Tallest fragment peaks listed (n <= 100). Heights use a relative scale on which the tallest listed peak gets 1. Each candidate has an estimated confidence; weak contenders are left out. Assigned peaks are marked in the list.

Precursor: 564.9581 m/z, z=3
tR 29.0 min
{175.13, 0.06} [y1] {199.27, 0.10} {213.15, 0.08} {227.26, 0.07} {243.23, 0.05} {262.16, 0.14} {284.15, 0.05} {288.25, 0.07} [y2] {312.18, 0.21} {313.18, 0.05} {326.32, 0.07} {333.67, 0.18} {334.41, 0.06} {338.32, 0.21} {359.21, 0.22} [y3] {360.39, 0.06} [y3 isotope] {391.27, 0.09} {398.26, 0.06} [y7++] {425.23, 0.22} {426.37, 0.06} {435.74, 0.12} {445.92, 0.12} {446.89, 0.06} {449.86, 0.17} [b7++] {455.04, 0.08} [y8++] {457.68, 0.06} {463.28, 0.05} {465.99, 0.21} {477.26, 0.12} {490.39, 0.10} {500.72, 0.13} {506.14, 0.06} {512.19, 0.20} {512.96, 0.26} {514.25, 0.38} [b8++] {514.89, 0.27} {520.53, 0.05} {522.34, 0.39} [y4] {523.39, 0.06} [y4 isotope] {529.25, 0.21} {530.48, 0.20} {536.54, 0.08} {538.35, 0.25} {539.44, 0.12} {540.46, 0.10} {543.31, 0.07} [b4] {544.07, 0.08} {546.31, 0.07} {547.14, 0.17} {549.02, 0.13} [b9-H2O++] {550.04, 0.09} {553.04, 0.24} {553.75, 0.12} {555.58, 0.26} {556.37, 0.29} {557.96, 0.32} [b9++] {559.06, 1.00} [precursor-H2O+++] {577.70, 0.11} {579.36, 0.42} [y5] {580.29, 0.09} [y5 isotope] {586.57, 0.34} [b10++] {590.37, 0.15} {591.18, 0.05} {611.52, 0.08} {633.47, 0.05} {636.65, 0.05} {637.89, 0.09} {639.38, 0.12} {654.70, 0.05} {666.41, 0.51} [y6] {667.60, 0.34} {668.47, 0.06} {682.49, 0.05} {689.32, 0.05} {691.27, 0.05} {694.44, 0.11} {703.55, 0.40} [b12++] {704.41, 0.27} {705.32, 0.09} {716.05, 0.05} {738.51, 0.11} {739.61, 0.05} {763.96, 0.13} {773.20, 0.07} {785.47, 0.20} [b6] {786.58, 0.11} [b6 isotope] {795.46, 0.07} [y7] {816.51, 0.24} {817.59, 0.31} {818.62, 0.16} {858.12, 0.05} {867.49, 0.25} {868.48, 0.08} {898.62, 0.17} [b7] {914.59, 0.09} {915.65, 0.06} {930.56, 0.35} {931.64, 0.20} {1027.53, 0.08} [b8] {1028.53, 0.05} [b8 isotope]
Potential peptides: {"YIHELEIESGYAIR": 0.99}
Modifications: none; Formula: C77H117N19O24; Cleavages seen: 9 of 13; Protein: Polysaccharide biosynthesis protein CapD-like domain-containing protein (B2M23_14030, A0AAC9W3Z8); Residues: 331-344; Neutral mass: 1691.852 Da

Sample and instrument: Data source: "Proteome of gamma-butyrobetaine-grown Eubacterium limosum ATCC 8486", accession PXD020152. This sample is of Eubacterium limosum origin. Sample details: strain: ATCC 8486; genome: CP019962.1; material: cells; treatment: gamma-butyrobetaine as growth substrate; dose: 50 mM; medium: defined anaerobic low salt medium. Enzyme used for proteolysis: trypsin. Tandem mass spectra were obtained on Orbitrap Fusion. MS2 resolution: low (0.5 m/z tolerance).